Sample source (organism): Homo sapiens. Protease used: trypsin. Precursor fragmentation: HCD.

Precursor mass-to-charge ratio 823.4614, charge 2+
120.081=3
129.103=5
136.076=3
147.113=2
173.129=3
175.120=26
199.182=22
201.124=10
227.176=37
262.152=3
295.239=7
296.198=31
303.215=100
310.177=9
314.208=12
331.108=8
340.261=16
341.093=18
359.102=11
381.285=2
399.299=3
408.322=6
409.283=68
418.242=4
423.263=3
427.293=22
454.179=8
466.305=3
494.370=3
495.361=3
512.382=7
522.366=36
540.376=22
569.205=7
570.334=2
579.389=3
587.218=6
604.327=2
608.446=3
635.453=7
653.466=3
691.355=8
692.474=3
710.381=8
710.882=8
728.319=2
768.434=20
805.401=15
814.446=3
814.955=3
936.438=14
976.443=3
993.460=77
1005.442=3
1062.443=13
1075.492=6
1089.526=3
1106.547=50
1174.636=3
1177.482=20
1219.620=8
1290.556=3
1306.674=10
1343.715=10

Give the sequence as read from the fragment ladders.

With a charge of 2+, the precursor at m/z 823.4614 amounts to 1644.908 Da as a neutral molecule.

The y-ion series, read from the C-terminus, with a start of 19.018 (water plus a proton):
y1 175.120: +156.102 = R
y2 303.215: +128.095 = K
y3 418.242: +115.027 = D
y4 604.327: +186.085 = W
y5 691.355: +87.028 = S
y6 805.401: +114.046 = N
y7 936.438: +131.037 = M
y8 993.460: +57.022 = G
y9 1106.547: +113.087 = L/I
y10 1219.620: +113.073 = L/I
From the last y ion up to MH+: 426.30 = an unresolved gap

Reading the b ions from the N-terminus, with a proton (1.007) as the start:
b2 227.176: +226.169 = perhaps L/I + L/I
b3 340.261: +113.085 = L/I
b4 427.293: +87.032 = S
b5 540.376: +113.083 = L/I
b6 653.466: +113.090 = L/I
b? 1343.715: +690.249 = an unresolved gap
Last b ion to MH+ minus water: 284.19 = a mass that would fit K + R

So far the sequence reads [226.169]LSLLGMNSWDKR, with masses in place of the unread parts. Any L could be I.

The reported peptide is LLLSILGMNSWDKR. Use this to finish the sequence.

226.169 Da is LL, whose residues add up to 226.168.
The peptide's calculated mass is 1644.902 Da.

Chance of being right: 0.99
Fragment matches:
173.13: internal LS-CO
175.12: y1+
199.18: a2+
201.12: internal LS
227.18: b2+
296.20: internal LLS-H2O
303.22: y2+
314.21: internal LLS
340.26: b3+
399.30: a4+
409.28: b4-H2O+
418.24: y3+
427.29: b4+
512.38: a5+
522.37: b5-H2O+
540.38: b5+
604.33: y4+
635.45: b6-H2O+
653.47: b6+
691.36: y5+
692.47: b7-H2O+
710.38: y12++
710.88: y12++ isotope
805.40: y6+
814.45: precursor-H2O++
814.96: precursor-NH3++
936.44: y7+
976.44: y8-NH3+
993.46: y8+
1089.53: y9-NH3+
1106.55: y9+
1219.62: y10+
1306.67: y11+
1343.72: b12+